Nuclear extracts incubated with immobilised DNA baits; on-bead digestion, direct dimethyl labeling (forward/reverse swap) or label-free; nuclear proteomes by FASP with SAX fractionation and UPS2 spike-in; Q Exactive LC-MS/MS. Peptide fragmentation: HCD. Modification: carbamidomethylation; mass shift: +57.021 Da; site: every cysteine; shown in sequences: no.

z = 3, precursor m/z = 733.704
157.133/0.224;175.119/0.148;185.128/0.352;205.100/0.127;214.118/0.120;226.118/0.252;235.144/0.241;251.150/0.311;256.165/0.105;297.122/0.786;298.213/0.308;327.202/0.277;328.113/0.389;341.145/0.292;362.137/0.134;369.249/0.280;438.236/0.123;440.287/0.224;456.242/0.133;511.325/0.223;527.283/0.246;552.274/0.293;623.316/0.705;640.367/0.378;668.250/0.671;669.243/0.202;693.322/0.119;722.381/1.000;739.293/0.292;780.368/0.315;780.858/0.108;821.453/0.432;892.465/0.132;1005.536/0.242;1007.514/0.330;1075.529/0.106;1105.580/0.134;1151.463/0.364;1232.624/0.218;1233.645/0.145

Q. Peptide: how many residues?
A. 21 amino acid residues.

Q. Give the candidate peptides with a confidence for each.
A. ALLAAAEPDDPQDAVVANQYK (99%)

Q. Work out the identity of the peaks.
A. 722.381 [y6], 623.316 [y5], 668.250 [internal PDDPQD], 821.453 [y7], 328.113 [internal PDD], 640.367 [b7], 185.128 [b2], 1007.514 [y9], 780.368 [y14++], 298.213 [b3], 552.274 [y4], 341.145 [internal DPQ], 369.249 [b4], 327.202 [internal LAAA], 226.118 [internal PQ], 157.133 [a2], 440.287 [b5], 511.325 [b6], 1232.624 [y11], 438.236 [y3], 214.118 [internal AAA], 256.165 [internal LAA]